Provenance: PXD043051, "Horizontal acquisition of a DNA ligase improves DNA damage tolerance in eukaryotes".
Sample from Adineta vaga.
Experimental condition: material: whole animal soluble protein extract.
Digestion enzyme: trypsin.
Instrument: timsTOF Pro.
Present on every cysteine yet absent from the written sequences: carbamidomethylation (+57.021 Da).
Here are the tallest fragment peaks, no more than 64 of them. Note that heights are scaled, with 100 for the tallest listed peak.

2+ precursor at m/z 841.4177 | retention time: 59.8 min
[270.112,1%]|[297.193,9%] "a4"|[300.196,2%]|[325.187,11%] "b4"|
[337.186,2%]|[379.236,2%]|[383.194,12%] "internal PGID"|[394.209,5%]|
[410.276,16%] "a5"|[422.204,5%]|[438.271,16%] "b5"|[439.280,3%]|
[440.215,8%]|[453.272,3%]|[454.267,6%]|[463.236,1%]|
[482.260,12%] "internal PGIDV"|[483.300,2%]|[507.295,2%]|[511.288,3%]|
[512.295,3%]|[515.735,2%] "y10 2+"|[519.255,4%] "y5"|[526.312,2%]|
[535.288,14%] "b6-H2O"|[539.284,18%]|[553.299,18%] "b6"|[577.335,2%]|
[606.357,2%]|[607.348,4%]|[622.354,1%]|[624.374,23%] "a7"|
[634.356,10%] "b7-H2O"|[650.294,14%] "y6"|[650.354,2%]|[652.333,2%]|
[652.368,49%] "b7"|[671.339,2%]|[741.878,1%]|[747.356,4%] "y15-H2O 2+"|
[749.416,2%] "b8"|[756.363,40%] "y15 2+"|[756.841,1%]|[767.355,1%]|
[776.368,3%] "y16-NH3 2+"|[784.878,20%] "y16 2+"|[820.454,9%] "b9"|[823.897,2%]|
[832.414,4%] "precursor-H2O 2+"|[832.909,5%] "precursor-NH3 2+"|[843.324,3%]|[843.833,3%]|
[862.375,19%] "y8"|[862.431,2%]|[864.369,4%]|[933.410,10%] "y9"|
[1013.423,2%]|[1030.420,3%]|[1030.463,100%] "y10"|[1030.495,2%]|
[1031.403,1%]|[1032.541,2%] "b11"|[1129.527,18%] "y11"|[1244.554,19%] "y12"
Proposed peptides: {"IGPGIDVPAPDMGTGER": 0.99}
Chemical formula: C71H116N20O25S
Monoisotopic mass: 1680.8141 Da
Mass error: +4.0 ppm
Matched intensity: 81%
Cleavages seen: 10 of 16
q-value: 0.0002
Precursor neutral mass: 1680.821 Da
Peptide ends: one end was not made by the enzyme
Order not shown by the fragments: P3-G4, P10-D11, G13-R17